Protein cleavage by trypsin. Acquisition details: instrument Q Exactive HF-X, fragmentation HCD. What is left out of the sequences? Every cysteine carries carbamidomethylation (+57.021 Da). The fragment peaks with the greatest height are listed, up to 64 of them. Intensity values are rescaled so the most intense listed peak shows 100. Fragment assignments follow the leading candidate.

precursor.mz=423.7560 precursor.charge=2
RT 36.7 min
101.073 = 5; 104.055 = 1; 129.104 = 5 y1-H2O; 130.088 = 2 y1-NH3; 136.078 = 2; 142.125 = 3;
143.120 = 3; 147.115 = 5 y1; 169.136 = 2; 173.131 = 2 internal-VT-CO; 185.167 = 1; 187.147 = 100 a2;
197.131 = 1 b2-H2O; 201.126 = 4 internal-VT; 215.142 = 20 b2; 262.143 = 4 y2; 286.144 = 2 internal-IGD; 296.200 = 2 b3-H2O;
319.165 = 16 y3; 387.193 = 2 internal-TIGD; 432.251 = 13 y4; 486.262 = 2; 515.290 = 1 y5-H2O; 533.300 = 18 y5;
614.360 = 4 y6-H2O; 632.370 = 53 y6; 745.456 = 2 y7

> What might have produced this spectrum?
TIVTIGDK
Match confidence: 0.99

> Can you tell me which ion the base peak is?
m/z 187.147 corresponds to a2, i.e. the first 2 residues (TI), charge 1+, minus CO.